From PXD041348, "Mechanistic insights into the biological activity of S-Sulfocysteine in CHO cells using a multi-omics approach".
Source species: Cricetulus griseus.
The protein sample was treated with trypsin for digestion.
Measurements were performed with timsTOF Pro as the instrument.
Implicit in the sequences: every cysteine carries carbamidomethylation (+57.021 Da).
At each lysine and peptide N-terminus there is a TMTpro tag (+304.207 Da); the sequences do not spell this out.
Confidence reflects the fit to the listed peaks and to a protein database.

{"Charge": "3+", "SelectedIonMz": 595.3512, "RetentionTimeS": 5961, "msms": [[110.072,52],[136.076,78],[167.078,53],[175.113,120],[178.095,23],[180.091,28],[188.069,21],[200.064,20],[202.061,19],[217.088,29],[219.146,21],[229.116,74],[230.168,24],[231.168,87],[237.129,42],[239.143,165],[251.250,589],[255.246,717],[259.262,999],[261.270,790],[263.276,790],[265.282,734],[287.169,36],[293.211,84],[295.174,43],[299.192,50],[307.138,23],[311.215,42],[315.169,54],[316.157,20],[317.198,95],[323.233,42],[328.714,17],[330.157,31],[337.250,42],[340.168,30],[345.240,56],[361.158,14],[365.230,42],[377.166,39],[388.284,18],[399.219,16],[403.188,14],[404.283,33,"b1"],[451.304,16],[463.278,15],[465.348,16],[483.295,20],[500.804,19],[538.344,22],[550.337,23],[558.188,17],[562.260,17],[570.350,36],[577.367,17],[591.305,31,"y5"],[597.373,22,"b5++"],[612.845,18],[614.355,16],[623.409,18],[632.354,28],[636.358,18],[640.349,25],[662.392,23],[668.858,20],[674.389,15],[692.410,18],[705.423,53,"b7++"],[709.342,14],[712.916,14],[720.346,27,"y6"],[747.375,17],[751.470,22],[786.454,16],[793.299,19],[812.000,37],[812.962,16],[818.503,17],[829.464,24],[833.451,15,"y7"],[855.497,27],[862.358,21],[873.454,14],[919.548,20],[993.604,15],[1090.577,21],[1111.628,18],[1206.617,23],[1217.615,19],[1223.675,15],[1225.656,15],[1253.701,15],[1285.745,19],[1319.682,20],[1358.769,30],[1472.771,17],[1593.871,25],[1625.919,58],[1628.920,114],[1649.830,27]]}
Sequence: VDKLESELSR (90%)
PTMs: only the fixed ones | Elemental formula: C65[13C]14H136N16[15N]4O25 | Monoisotopic mass: 1783.0337 Da | Mass error: -1.1 ppm | Cleavages seen: 5 of 9 | Stretches of unproven order: D2-K3, S6-E7, L8-R10